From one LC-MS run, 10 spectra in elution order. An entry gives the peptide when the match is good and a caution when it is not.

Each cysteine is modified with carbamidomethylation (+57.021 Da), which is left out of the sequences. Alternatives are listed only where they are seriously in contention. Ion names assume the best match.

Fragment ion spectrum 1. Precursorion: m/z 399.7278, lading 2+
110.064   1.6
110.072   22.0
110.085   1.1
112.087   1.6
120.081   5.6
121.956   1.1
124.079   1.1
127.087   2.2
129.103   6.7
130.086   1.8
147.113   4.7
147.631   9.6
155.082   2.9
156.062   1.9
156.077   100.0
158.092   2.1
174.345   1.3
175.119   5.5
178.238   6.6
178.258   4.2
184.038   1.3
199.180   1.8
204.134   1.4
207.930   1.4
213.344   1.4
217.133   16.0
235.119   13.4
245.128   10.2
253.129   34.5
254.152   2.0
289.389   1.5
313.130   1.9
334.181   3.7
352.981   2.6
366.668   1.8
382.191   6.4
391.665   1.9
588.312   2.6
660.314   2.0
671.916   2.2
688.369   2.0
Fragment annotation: no ion series assigned
Candidate: not identified
Observed mass: 797.441 Da

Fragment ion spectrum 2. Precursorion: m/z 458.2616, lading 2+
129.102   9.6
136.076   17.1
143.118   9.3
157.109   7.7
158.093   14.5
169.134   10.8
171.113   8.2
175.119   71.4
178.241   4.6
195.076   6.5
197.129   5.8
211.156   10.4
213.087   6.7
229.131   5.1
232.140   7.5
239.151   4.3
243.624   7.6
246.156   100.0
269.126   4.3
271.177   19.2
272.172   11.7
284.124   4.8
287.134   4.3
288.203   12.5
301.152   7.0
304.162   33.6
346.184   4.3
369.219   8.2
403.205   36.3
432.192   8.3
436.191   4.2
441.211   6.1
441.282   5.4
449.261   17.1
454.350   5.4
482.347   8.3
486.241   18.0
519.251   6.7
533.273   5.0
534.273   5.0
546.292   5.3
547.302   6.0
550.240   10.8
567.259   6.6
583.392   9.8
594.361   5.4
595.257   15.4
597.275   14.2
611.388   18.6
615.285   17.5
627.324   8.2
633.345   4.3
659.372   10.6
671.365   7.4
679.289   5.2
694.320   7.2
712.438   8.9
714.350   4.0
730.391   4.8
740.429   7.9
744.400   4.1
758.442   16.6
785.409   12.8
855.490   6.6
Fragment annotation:
175.119: y1
272.172: y2
369.219: y3
547.302: b4
157.109: y1-H2O
158.093: y1-NH3
671.365: y5-NH3
785.409: y6-NH3
627.324: b5-NH3
449.261: parent-H2O^2+
136.076: immonium Y
Candidate: INYRPPR (very low)
Observed mass: 914.509 Da
Likely also present: RVILEER, 2+, precursor 457.78. Ions: y2 304.162, b4 482.347, y4 546.292, b5 611.388, y5 659.372, b6 740.429, y6 758.442

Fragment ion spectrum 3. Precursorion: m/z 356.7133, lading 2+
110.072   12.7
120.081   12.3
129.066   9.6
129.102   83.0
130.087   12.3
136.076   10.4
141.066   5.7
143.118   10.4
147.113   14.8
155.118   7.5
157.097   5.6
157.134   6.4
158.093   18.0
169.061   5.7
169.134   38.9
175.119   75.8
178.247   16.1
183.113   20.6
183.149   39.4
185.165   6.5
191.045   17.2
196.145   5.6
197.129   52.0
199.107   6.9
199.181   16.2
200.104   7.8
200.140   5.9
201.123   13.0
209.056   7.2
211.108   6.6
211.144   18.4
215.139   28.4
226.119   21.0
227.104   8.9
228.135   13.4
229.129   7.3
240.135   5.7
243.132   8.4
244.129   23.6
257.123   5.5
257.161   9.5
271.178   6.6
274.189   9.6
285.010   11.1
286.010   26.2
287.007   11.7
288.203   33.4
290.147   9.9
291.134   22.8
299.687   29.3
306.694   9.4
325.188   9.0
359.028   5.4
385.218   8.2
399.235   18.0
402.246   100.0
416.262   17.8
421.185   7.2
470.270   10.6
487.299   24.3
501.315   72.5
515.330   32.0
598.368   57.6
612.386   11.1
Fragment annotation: no ion series assigned
Candidate: unidentified
Observed mass: 711.412 Da

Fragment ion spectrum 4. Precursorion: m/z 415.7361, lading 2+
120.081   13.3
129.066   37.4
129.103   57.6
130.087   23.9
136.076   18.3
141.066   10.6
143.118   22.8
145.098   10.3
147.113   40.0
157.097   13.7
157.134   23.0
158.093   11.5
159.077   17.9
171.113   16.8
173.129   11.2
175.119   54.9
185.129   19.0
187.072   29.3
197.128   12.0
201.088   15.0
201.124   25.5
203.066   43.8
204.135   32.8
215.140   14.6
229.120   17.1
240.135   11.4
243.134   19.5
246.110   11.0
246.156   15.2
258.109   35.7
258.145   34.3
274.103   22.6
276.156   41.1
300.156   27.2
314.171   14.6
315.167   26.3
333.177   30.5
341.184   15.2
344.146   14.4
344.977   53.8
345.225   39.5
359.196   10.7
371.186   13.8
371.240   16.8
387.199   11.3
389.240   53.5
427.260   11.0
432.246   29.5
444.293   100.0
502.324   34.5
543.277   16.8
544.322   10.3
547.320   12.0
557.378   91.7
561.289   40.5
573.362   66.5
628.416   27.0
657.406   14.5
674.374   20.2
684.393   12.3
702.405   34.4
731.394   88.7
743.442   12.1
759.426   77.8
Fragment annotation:
147.113: y1
276.156: y2
389.240: y3
502.324: y4
573.362: y5
702.405: y6
759.426: y7
129.066: b2
258.109: b3
129.103: y1-H2O
130.087: y1-NH3
258.145: y2-H2O
684.393: y6-H2O
314.171: int(EAL)
Candidate: AGEALLEK (high)
Calculated monoisotopic mass: 829.4545 Da
Precursor error: +3.7 ppm
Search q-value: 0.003
Observed mass: 829.458 Da
Residues whose order the peaks leave open: none

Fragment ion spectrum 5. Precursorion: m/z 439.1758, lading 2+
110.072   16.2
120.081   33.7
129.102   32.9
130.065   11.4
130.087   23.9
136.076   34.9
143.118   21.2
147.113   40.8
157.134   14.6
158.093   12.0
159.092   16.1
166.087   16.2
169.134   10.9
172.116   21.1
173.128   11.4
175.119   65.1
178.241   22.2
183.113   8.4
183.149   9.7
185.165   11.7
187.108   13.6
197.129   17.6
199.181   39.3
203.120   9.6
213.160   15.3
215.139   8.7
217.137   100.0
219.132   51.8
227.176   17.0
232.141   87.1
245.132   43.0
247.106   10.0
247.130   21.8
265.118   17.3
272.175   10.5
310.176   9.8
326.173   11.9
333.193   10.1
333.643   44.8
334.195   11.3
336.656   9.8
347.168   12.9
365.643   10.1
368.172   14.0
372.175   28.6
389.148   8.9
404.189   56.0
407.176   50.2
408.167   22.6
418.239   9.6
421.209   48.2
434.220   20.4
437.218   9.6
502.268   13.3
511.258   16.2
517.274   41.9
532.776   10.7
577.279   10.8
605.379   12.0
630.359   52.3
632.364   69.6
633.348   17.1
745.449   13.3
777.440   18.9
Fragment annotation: no ion series assigned
Candidate: none found
Observed mass: 876.337 Da

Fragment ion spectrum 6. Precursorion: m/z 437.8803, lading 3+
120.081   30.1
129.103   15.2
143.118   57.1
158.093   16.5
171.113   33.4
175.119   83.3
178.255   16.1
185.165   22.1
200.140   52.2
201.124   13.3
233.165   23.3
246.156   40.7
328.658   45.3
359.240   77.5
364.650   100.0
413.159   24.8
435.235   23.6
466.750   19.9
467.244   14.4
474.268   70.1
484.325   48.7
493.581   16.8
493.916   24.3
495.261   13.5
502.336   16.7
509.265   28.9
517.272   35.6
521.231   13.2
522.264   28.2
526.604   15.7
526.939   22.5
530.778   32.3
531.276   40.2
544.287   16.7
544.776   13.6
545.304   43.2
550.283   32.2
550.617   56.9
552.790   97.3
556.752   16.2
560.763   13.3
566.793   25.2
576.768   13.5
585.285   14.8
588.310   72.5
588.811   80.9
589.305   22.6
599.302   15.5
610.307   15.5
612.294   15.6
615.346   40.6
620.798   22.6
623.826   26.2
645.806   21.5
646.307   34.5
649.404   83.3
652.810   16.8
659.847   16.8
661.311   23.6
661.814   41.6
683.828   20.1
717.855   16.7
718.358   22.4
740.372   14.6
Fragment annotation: no ion series assigned
Candidate: unassigned
Observed mass: 1310.619 Da

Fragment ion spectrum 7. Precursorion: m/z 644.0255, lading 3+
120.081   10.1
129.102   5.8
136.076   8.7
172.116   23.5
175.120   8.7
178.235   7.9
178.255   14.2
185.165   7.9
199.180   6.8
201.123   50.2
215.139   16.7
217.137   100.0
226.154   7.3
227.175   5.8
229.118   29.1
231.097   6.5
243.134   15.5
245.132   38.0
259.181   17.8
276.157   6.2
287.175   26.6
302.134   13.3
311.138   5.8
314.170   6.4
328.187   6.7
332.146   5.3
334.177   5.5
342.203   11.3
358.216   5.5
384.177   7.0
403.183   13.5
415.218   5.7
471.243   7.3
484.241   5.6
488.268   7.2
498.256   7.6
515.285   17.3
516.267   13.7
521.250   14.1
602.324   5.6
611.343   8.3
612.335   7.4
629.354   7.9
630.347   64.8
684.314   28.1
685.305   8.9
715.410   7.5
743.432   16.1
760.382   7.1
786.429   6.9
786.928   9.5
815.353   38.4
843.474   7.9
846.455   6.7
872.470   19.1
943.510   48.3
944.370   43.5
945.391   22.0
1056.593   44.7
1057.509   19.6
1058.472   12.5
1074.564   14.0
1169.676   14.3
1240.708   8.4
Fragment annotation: no ion series assigned
Candidate: no reliable match
Observed mass: 1929.055 Da
A peptide near this m/z would explain some peaks: DIIEMYMNTR, 2+, precursor 643.30. Ions: y1 175.120, b2 229.118, b3 342.203, b4 471.243, y4 521.250, y5 684.314, y6 815.353

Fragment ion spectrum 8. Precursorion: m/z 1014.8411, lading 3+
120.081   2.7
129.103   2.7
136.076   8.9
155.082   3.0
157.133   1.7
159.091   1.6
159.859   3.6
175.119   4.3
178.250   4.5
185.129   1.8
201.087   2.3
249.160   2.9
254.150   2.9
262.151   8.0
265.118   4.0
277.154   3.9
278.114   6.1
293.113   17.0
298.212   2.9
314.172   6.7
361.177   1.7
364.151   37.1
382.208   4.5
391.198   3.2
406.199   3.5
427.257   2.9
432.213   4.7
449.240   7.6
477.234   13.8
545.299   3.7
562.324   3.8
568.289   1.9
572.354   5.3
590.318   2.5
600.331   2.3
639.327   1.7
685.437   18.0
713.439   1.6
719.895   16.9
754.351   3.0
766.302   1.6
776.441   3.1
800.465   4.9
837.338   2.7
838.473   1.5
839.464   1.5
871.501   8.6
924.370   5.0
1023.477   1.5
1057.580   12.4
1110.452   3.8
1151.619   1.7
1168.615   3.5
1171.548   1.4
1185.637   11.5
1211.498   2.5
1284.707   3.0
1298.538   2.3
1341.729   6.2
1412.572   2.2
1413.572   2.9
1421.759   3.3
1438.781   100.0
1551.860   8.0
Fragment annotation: no ion series assigned
Candidate: no reliable match
Observed mass: 3041.501 Da
A peptide near this m/z would explain some peaks: YEALLPGVQWADIGQVLR, 2+, precursor 1014.56. Ions: y1 175.119, b2 293.113, b3 364.151, b4 477.234, y5 572.354, b5 590.318, y6 685.437, y7 800.465, y8 871.501, y9 1057.580, y10 1185.637, y11 1284.707, y12 1341.729, y13 1438.781, y14 1551.860

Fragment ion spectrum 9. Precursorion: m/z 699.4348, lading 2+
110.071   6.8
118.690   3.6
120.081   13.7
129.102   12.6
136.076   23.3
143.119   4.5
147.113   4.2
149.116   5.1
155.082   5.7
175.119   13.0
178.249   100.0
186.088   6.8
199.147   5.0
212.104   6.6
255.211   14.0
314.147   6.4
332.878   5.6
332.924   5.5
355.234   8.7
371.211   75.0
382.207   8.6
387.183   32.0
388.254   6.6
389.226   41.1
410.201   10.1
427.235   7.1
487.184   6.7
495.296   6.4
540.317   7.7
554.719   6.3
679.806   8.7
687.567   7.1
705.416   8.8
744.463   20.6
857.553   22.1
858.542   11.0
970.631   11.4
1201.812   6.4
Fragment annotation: no ion series assigned
Candidate: unassigned
Observed mass: 1396.855 Da

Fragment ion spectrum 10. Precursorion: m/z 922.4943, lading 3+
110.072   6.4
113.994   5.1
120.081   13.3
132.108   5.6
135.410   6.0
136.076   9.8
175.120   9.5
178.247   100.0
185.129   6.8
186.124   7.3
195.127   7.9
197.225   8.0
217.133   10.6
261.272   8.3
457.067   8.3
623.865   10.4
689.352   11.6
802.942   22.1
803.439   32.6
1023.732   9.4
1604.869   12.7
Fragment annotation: no ion series assigned
Candidate: no confident match
Observed mass: 2764.461 Da

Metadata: Sample origin: Moorella thermoacetica ATCC 39073. Proteomics of the Moorella thermoacetica-CdS photosynthetic biohybrid system, aiming to clarify electron transport, CO2 fixation and energy production. Sample conditions: strain: ATCC 39073. Protein digestion was performed with trypsin. The instrument in this experiment was Orbitrap Fusion Lumos; ions were fragmented by HCD.